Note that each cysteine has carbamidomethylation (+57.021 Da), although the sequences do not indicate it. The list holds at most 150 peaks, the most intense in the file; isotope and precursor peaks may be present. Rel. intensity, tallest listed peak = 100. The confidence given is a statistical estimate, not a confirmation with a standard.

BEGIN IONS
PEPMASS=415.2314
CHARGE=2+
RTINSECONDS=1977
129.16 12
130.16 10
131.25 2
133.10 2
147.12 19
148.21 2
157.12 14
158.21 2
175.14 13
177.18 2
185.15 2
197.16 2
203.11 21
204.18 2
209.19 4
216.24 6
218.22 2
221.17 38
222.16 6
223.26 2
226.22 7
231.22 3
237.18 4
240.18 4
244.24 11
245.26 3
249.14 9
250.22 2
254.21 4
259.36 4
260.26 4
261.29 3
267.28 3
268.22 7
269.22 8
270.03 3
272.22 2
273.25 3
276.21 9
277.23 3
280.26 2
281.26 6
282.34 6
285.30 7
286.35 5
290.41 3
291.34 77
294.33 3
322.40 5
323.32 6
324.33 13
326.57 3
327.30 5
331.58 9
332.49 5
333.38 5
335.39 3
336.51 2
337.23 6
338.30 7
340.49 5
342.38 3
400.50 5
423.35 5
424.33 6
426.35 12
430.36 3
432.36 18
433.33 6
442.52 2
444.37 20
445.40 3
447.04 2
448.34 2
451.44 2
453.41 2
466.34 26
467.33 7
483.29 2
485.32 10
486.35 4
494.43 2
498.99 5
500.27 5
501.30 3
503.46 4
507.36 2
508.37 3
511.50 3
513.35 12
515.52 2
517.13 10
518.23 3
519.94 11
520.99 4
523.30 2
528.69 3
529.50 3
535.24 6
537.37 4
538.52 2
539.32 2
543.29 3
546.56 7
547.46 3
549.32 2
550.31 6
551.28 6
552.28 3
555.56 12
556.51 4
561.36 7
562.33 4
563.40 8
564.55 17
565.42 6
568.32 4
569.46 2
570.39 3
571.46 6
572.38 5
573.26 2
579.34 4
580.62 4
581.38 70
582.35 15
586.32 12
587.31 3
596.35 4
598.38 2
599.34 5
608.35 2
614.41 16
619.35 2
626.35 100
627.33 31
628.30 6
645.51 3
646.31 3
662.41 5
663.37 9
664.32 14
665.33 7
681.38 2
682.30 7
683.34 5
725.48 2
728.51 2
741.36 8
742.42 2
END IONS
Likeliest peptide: TFHVTPK
Assignment confidence: 85%
Next best: none found
Monoisotopic mass: 828.4494 Da
Share of listed intensity explained: 28%
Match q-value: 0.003
Protein: EfeO-type cupredoxin-like domain-containing protein (B9G79_14545, A0A1Z3NDI5)
Residues: 111-117
Neutral mass: 828.448 Da
Order not fixed by the main ion series: T1-F2
Fragment ions: y1-H2O (129.16); y1 (147.12); a2 (221.17); y2 (244.24); b2 (249.14); y5^2 (291.34); y4-H2O (426.35); y4 (444.37); y4+i (445.40); b4 (485.32); b4+i (486.35); b5-H2O (568.32); y5 (581.38); y5+i (582.35); b5 (586.32); b5+i (587.31)

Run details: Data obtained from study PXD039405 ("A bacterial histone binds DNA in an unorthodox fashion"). Whole cell extracts or sucrose-gradient fractions digested with LysC/trypsin (iST PreOmics kit); nano-LC C18 with DMSO/formic acid gradients; data-dependent positive mode on Q Exactive (HCD) or LTQ Orbitrap Velos (CID); MaxQuant label-free quantification. The sample: organism: Bdellovibrio bacteriovorus; material: cells; extract: sucrose gradient top fraction (soluble cytosolic proteins); method: LTQ Orbitrap Velos, CID, 120 min stepped gradient. Protease for the digest: trypsin. Fragmentation type: CID. Low-resolution MS/MS; allow 0.5 m/z on fragment masses.